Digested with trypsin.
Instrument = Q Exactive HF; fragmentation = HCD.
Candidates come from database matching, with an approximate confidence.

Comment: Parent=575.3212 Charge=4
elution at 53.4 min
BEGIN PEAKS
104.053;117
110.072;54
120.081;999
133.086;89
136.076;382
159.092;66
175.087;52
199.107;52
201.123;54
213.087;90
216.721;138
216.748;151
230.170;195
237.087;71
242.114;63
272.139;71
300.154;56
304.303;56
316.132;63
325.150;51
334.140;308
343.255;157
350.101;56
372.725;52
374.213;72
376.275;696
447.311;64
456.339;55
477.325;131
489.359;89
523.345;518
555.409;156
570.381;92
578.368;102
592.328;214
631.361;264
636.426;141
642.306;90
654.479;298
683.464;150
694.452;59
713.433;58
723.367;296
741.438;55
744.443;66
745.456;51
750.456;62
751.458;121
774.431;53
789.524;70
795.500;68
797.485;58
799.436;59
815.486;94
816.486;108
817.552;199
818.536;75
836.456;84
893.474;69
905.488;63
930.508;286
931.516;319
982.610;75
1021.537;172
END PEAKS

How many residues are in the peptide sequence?
17 residues.

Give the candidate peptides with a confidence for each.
{"[TMT6plex]-FTNMLGQPGSTALDLFK[TMT6plex]": "high"}

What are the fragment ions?
Imm-M: 104.053
Imm-F: 120.081
whole tag: 230.170
internal PGS: 242.114
internal ALD: 300.154
y1: 376.275
y2: 523.345
b3: 592.328
y3: 636.426
b4: 723.367
y4: 751.458
b5: 836.456
b6: 893.474
b7: 1021.537